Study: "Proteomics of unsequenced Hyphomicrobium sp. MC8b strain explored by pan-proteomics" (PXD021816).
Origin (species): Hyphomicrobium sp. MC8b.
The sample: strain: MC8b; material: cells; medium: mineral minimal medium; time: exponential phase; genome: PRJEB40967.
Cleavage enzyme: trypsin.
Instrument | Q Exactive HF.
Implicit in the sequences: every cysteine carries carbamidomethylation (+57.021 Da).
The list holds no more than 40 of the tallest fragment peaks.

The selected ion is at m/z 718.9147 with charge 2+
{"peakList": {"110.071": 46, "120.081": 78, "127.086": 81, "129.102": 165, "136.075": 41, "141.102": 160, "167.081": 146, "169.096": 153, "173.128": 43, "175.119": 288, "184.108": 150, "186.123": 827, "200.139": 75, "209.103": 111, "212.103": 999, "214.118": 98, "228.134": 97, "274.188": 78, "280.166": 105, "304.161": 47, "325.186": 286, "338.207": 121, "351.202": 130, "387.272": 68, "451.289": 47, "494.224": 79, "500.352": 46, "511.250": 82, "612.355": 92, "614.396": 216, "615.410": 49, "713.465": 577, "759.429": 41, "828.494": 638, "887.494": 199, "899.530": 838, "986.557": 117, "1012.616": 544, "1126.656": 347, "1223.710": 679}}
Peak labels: y1 175.119; internal PN-CO 184.108; a2 186.123; internal NL-CO 200.139; internal PN 212.103; b2 214.118; internal NL 228.134; y2 274.188; internal PNL 325.186; y3 387.272; y4 500.352; internal PNLAD 511.250; y11++ 612.355; y5 614.396; y6 713.465; y7 828.494; y8 899.530; y9 1012.616; y10 1126.656; y11 1223.710
Possible identities:
  NVPNLADVNLLVR, probability 99%
Molecular formula: C63H109N19O19 | Theoretical neutral mass: 1435.8147 Da | Precursor error: +0.1 ppm | Explained intensity: 78% | Backbone bonds with an ion: 11 of 12